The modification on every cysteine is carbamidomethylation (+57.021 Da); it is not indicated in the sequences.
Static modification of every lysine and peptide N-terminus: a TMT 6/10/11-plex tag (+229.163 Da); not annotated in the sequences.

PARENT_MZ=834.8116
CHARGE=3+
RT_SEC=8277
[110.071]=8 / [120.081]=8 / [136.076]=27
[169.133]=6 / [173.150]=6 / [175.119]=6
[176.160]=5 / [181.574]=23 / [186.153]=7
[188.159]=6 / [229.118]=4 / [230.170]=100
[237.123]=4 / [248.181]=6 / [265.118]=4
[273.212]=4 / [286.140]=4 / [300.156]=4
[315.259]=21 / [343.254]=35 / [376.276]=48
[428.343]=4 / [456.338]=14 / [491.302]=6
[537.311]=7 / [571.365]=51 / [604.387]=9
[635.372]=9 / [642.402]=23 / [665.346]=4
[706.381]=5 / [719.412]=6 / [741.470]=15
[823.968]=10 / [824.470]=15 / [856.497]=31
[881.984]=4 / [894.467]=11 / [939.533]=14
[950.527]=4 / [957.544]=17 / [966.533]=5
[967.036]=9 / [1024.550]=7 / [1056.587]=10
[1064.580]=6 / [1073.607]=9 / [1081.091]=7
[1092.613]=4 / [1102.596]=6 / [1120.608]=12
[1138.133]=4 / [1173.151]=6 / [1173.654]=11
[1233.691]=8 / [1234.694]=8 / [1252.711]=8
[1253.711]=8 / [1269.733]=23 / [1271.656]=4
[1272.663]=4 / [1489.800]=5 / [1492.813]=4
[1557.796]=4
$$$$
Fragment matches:
y1: 376.276
y2: 491.302
y3: 604.387
y4: 719.412
y7: 1073.607
y7^2+: 537.311
y9: 1269.733
y9^2+: 635.372
y12^2+: 823.968
y15^2+: 966.533
b1: 343.254
b2: 456.338
b3: 571.365
b4: 642.402
b5: 741.470
b6: 856.497
b7: 957.544
b8: 1120.608
b9: 1233.691
y7-NH3: 1056.587
y9-NH3: 1252.711
b7-H2O: 939.533
b8-H2O: 1102.596
a1: 315.259
a2: 428.343
a8: 1092.613
internal-LD: 229.118
internal-TY-CO: 237.123
internal-TY: 265.118
internal-DAV: 286.140
internal-LDA: 300.156
imm Y: 136.076
tag ion: 230.170
y12^2+ M+1: 824.470
y15^2+ M+1: 967.036
b9 M+1: 1234.694
y9-NH3 M+1: 1253.711
Putative peptide: LLDAVDTYIPVPTRDLDK
Probability correct: 0.99
Elemental formula: C108[13C]8H190N24[15N]2O34; Monoisotopic mass: 2501.4147 Da; Intensity explained: 77%; Cleavages seen: 14 of 17; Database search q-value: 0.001; Protein match: Elongation factor Tu, mitochondrial (Tufm, Q8BFR5); Location: 239-256; Organism: Mus musculus

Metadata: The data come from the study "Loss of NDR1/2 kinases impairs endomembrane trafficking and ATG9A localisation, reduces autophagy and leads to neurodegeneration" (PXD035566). Sample species: Mus musculus. Experimental condition: strain: C57BL/6J background; material: hippocampus; time: postnatal day 20; extract: total proteome (phospho-enrichment flow-through), high-pH reversed-phase fraction; tmt mix: 5 control and 5 Ndr1/2 double knockout hippocampi; fraction: high-pH fraction 4. Proteins were proteolysed with trypsin. MS2 spectra: HCD, acquired on Orbitrap Eclipse.